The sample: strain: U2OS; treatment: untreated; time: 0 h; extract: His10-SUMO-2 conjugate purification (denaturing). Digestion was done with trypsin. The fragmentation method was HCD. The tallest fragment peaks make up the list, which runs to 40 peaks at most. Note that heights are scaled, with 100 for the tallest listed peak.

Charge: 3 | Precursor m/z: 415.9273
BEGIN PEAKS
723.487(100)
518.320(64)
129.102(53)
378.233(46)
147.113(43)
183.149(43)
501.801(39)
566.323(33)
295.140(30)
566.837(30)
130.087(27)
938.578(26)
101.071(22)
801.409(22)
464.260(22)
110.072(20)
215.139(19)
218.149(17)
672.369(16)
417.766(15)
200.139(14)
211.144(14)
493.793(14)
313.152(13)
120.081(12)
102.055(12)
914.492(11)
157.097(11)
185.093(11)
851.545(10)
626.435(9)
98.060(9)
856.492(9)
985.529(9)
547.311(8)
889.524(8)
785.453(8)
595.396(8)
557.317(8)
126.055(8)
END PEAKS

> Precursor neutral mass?
1244.760 Da; that is (m/z − 1.00728) times 3.

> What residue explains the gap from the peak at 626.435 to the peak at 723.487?
The residue mass of proline (P) is 97.053, which matches the gap of 97.052.

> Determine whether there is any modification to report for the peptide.
No.

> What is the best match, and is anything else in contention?
LPPSQPPRLLK, 99%

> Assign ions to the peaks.
| m/z | ion |
|---|---|
| 101.071 | immonium Q |
| 129.102 | y1-H2O |
| 130.087 | y1-NH3 |
| 147.113 | y1 |
| 157.097 | int(PS-CO) |
| 183.149 | a2 |
| 185.093 | int(PS) |
| 211.144 | b2 |
| 295.140 | int(PSQ-H2O) |
| 313.152 | int(PSQ) |
| 378.233 | y10+++ |
| 417.766 | y7-NH3++ |
| 493.793 | b9++ |
| 518.320 | y9++ |
| 626.435 | y5 |
| 723.487 | y6 |
| 851.545 | y7 |
| 938.578 | y8 |